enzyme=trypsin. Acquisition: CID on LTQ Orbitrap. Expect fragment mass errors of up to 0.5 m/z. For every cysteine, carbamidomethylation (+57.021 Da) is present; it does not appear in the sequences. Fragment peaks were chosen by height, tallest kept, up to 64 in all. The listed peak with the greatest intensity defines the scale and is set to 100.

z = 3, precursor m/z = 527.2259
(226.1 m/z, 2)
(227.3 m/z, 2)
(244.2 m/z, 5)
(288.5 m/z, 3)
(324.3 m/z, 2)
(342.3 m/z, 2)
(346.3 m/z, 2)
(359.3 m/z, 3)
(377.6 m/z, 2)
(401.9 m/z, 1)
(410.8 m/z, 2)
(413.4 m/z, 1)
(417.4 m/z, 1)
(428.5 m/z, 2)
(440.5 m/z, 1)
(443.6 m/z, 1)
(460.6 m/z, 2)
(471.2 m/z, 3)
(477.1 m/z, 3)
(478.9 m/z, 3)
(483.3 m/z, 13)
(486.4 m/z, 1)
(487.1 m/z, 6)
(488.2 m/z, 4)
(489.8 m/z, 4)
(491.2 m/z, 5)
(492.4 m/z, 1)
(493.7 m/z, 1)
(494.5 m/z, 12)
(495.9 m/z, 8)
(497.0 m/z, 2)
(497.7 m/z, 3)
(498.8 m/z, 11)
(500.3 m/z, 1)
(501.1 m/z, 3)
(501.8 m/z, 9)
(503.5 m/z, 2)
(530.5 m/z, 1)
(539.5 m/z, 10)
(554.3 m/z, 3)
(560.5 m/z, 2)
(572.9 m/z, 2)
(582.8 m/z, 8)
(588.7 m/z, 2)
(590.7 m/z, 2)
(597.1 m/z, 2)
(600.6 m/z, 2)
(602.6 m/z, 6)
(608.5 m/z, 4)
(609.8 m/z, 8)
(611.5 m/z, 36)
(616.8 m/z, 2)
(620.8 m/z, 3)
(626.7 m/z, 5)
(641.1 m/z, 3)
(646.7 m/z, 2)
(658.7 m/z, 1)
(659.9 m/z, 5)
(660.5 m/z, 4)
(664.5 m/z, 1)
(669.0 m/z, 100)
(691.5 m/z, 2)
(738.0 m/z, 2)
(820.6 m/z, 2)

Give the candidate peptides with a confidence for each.
DQDGSGTVEHHELR (99%)

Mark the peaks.
226.1 [b2-18]; 244.2 [b2]; 359.3 [b3]; 483.3 [y13-18^3 or y13-17^3]; 501.8 [y8-18^2]; 539.5 [y9^2]; 554.3 [y4]; 611.5 [y11^2]; 669.0 [y12^2]; 820.6 [y6]

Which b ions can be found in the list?
b2 and b3.